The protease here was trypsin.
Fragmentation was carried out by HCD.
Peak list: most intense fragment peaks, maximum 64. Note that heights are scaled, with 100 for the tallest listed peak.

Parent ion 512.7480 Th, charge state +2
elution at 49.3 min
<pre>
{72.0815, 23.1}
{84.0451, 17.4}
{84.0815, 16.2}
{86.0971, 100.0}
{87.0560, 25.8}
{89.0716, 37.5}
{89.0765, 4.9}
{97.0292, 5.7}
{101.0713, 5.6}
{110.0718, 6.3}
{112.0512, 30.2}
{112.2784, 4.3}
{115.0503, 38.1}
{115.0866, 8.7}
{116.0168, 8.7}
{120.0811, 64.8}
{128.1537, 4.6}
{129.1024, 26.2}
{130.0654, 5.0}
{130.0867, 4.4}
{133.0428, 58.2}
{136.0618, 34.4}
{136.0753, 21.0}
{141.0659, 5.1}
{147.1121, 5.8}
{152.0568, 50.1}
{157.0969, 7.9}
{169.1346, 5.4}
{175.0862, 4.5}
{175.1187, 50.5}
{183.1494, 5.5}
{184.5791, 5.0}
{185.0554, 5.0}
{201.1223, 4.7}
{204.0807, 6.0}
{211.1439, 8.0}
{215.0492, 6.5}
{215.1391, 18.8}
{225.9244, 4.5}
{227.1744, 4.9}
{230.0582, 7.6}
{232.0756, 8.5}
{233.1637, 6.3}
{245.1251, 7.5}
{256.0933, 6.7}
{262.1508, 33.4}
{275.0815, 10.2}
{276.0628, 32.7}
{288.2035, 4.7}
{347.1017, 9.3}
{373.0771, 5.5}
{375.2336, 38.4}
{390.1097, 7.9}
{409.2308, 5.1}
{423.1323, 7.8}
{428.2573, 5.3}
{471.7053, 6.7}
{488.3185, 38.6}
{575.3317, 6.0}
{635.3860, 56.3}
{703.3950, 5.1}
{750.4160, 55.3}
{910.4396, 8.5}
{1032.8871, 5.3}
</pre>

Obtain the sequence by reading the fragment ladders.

The precursor at m/z 512.7480 with charge 2+ has a neutral mass of 1023.481 Da.

y ions, from the C-terminus, starting at water plus a proton (19.018):
y1 175.1187: +156.1009 = R
y2 262.1508: +87.0321 = S
y3 375.2336: +113.0828 = L/I
y4 488.3185: +113.0849 = L/I
y5 635.3860: +147.0675 = F
y6 750.4160: +115.0300 = D
y7 910.4396: +160.0236 = C(+57.02)
Step from the last y ion to MH+: 114.05 = possibly N, or G + G

The b ions, taken from the N-terminus, build up from a proton (1.007):
b? 115.0503: +114.0430 = possibly N, or G + G
b? 275.0815: +160.0312 = C(+57.02)
b? 390.1097: +115.0282 = D

Together the steps give [114.0430]C(cam)DFLLSR, with each open stretch written as its mass. Each L may be isoleucine.

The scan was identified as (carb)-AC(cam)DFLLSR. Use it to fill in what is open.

- (carb)-A: calculated 114.043, observed 114.0430
Its calculated mass is 1023.481 Da, and the precursor gives 1023.481.

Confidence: confident
Peaks accounted for: 86.0971: immonium L/I, 87.0560: a1, 115.0503: b1, 120.0811: immonium F, 133.0428: immonium C(cam), 175.1187: y1, 201.1223: internal LS, 227.1744: internal LL, 245.1251: y2-17, 262.1508: y2, 275.0815: b2, 276.0628: internal C(cam)D, 375.2336: y3, 390.1097: b3, 423.1323: internal C(cam)DF, 488.3185: y4, 635.3860: y5, 750.4160: y6, 910.4396: y7